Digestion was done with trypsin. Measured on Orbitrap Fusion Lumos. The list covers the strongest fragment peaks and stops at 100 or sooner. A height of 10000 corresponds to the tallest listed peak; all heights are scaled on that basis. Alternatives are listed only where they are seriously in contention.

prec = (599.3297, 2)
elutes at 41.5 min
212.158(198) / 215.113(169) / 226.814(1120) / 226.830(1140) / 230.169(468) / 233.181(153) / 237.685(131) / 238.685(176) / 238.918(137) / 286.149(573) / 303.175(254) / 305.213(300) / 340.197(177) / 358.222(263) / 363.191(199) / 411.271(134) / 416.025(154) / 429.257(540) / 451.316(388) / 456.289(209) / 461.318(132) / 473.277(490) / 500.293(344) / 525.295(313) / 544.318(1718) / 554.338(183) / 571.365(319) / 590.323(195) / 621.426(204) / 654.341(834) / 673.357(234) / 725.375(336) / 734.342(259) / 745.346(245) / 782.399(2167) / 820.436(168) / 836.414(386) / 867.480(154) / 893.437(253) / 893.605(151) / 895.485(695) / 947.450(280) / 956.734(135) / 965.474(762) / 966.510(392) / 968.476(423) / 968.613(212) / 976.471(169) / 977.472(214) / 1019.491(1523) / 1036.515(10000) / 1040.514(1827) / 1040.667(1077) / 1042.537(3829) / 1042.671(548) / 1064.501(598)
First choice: (+304.21)-GYQ(+0.98)AGIAGR - secure, 99%
Modifications: a TMTpro tag on the N-terminus and deamidation on Q3 | Formula: C46[13C]7H85N13[15N]2O16 | Mass error: -2.2 ppm | Backbone bonds with an ion: 7 of 8 | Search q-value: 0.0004 | Precursor neutral mass: 1196.645 Da | Order taken from the database: G8-R9
Assigned peaks:
303.18: y_3
473.28: y_5
544.32: y_6
673.36: y_7
836.41: y_8
525.30: b_2
654.34: b_3
725.38: b_4
782.40: b_5
895.49: b_6
966.51: b_7
215.11: y_2-NH3
286.15: y_3-NH3
867.48: a_6
590.32: precursor-H2O++
305.21: whole tag